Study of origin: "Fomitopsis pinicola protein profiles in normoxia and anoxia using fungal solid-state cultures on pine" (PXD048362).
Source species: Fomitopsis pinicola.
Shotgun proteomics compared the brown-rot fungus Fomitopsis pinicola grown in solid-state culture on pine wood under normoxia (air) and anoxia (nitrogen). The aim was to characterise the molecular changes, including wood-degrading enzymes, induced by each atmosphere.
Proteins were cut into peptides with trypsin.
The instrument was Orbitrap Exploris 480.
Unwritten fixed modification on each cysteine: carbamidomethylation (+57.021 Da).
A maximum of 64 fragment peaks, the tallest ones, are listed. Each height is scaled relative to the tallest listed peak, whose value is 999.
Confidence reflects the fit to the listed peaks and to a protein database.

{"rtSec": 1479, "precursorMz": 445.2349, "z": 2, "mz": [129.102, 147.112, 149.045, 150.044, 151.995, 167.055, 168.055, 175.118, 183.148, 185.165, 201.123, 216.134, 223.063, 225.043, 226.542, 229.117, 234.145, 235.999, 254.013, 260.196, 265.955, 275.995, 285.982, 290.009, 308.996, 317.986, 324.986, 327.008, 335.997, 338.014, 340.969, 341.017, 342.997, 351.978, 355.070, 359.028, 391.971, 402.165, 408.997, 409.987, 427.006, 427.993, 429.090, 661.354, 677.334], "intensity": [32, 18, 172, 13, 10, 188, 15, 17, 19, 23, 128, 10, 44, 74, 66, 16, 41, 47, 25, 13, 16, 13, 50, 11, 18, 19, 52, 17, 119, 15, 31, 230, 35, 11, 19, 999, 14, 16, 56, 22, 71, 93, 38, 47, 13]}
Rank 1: DIASNELK [good, 90%]
Modifications: none | Elemental formula: C37H64N10O15 | Monoisotopic mass: 888.4553 Da | Precursor mass error: -0.0 ppm | Matched intensity: 8% | Cleavages seen: 3 of 7 | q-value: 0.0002 | Precursor neutral mass: 888.455 Da | Order not shown by the fragments: D1-I2, A3-E6
Peak labels: 147.112 -> y(1), 260.196 -> y(2), 661.354 -> y(6), 229.117 -> b(2), 129.102 -> y(1)-H2O, 201.123 -> a(2)